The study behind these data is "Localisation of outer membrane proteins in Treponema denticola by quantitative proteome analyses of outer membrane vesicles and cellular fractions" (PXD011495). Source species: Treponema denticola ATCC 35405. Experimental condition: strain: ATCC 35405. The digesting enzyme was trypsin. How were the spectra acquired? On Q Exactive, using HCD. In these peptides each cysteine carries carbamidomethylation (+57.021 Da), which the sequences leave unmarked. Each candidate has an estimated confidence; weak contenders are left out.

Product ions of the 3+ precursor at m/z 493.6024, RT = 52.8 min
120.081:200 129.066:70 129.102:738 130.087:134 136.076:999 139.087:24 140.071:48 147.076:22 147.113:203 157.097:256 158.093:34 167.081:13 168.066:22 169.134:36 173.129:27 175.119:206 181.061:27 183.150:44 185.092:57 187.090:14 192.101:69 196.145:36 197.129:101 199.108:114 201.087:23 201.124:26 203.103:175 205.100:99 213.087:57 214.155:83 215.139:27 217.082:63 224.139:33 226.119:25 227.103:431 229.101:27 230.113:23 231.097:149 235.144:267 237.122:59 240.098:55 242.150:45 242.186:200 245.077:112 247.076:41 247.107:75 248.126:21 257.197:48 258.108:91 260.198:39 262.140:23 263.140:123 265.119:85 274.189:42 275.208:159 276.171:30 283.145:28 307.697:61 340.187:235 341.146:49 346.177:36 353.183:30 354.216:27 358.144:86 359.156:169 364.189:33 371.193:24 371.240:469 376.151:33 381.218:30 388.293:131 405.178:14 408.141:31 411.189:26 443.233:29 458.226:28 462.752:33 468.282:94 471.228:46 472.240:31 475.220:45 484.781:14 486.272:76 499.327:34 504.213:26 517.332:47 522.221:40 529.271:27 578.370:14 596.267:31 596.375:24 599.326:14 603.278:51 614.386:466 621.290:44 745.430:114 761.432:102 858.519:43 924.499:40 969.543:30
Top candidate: VYTEQIMPELKK
Reliability: very high
Lower-ranked matches: nothing close
Chemical formula: C67H111N15O20S
Explained intensity: 50%
Source protein: Large ribosomal subunit protein uL5 (rplE, Q73PM0)
Residues: 11-22
Identified fragments: 147.113 -> y1; 275.208 -> y2; 388.293 -> y3; 517.332 -> y4; 614.386 -> y5; 307.697 -> y5++; 745.430 -> y6; 858.519 -> y7; 263.140 -> b2; 364.189 -> b3; 621.290 -> b5; 129.102 -> y1-H2O; 130.087 -> y1-NH3; 257.197 -> y2-H2O; 499.327 -> y4-H2O; 596.375 -> y5-H2O; 969.543 -> y8-NH3; 484.781 -> y8-H2O++; 346.177 -> b3-H2O; 475.220 -> b4-H2O; 603.278 -> b5-H2O; 235.144 -> a2; 340.187 -> internal PEL; 341.146 -> internal TEQ-H2O; 353.183 -> internal EQI-H2O; 358.144 -> internal MPE; 359.156 -> internal TEQ; 371.193 -> internal EQI; 468.282 -> internal PELK; 471.228 -> internal IMPE; 472.240 -> internal TEQI; 522.221 -> internal YTEQ; 136.076 -> Y immonium